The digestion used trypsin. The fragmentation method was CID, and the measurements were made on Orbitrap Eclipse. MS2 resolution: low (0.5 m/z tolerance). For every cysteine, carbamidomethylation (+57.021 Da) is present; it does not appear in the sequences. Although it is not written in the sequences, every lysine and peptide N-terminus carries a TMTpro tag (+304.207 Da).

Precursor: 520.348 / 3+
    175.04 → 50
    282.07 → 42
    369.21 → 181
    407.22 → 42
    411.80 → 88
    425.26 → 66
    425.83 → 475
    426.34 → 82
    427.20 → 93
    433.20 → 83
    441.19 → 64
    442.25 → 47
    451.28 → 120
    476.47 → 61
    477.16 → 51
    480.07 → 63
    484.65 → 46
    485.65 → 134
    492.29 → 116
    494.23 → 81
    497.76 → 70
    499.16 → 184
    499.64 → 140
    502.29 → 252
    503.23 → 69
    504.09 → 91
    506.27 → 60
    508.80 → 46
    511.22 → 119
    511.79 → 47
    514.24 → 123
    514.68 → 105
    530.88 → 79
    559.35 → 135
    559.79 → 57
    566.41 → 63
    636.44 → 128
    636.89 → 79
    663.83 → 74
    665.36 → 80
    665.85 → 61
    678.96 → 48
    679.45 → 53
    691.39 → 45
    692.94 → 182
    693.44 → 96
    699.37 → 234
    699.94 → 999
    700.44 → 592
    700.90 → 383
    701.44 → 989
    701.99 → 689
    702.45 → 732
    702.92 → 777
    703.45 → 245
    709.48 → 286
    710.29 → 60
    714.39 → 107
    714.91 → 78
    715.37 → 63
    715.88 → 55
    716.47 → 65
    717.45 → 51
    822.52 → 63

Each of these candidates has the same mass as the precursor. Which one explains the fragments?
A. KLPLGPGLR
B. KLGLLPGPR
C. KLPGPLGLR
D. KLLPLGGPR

Option A, KLPLGPGLR. Ion types: b and y; matched: 12 for A, 9 for B, 9 for C and 9 for D.

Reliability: 99%
Peak labels:
175.04	y1
499.16	y5
709.48	y7
822.52	y8
411.80	y8++
369.21	b1++
425.83	b2++
530.88	b4++
559.35	b5++
636.44	b7++
692.94	b8++
514.68	precursor-H2O+++
710.29	y7 isotope